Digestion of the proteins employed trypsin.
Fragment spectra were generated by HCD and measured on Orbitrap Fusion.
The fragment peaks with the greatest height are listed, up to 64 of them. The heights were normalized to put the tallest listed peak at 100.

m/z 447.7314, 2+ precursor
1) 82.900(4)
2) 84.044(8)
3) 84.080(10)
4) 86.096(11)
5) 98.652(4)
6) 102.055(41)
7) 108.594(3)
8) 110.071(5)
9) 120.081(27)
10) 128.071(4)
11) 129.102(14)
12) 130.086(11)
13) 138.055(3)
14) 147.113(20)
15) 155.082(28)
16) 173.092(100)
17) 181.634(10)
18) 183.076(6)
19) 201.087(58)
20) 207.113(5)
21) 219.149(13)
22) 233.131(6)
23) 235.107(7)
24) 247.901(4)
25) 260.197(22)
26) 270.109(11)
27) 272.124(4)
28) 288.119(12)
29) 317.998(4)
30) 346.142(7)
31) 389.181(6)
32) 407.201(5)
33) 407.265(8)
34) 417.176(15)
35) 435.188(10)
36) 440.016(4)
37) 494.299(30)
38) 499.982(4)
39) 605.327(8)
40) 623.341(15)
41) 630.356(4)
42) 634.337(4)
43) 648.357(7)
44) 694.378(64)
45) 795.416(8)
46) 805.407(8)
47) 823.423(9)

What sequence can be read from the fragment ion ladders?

The precursor's neutral mass is 893.448 Da, given m/z 447.7314 and charge 2+.

y series, read from the C-terminus, beginning at water plus a proton (19.018):
y1 147.113: +128.095 = K
y2 260.197: +113.084 = L/I
y3 407.265: +147.068 = F
y4 494.299: +87.034 = S
y5 623.341: +129.042 = E
y6 694.378: +71.037 = A
y7 823.423: +129.045 = E
Step from the final y ion to the whole peptide (MH+): 71.03 = A

With a proton (1.007) as the starting point, the b ladder from the N-terminus reads:
b2 201.087: +200.080 = a gap (could be A + E, or C + P, in either order)
b3 272.124: +71.037 = A

Peptide matched to the spectrum: AEAESFLK, computed mass 893.449 Da. The steps do not tell L from I, so the letters chosen there are not shown by the ladders.

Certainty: 99%
Assigned peaks:
mz,ion
173.092,a2
694.378,y6
201.087,b2
102.055,Imm-E
494.299,y4
120.081,Imm-F
260.197,y2
147.113,y1
623.341,y5
129.102,y1-H2O
288.119,int AES
130.086,y1-NH3
270.109,int AES-H2O
86.096,Imm-L/I
84.080,Imm-K-NH3
435.188,int AESF
823.423,y7
605.327,y5-H2O
407.265,y3
805.407,y7-H2O
84.044,Imm-E-H2O
235.107,int SF
183.076,b2-H2O
207.113,int SF-CO
272.124,b3